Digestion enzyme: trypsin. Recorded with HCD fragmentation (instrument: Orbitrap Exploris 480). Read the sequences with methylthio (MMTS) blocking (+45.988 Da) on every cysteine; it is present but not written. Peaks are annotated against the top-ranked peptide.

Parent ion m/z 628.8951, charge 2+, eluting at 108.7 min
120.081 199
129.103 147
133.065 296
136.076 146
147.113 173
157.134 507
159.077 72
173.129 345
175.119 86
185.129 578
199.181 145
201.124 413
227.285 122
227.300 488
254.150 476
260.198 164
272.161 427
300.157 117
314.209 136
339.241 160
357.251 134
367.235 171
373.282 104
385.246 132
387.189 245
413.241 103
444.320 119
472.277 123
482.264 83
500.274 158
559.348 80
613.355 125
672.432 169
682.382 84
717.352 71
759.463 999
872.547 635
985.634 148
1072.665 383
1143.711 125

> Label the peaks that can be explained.
| m/z | ion |
|---|---|
| 129.103 | y1-H2O |
| 147.113 | y1 |
| 157.134 | a2 |
| 159.077 | int. AS |
| 173.129 | int. SL-CO |
| 185.129 | b2 |
| 201.124 | int. SL |
| 254.150 | b3-H2O |
| 260.198 | y2 |
| 272.161 | b3 |
| 300.157 | int. LDA |
| 314.209 | int. SLI |
| 357.251 | a4 |
| 367.235 | b4-H2O |
| 373.282 | y3 |
| 385.246 | b4 |
| 387.189 | int. SLDA |
| 413.241 | int. LDAI |
| 444.320 | y4 |
| 559.348 | y5 |
| 672.432 | y6 |
| 759.463 | y7 |
| 872.547 | y8 |
| 985.634 | y9 |
| 1072.665 | y10 |
| 1143.711 | y11 |

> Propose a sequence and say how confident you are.
LASLISLDAILK (firm, 99%)

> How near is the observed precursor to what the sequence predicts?
That is an error of +0.4 ppm, since the calculated m/z is 628.8948.

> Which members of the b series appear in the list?
b2, b3 and b4.

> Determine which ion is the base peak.
The peak at m/z 759.463 is assigned to y7, which represents the last 7 residues (SLDAILK), charge 1+.

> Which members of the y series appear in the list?
y1, y2, y3, y4, y5, y6, y7, y8, y9, y10 and y11.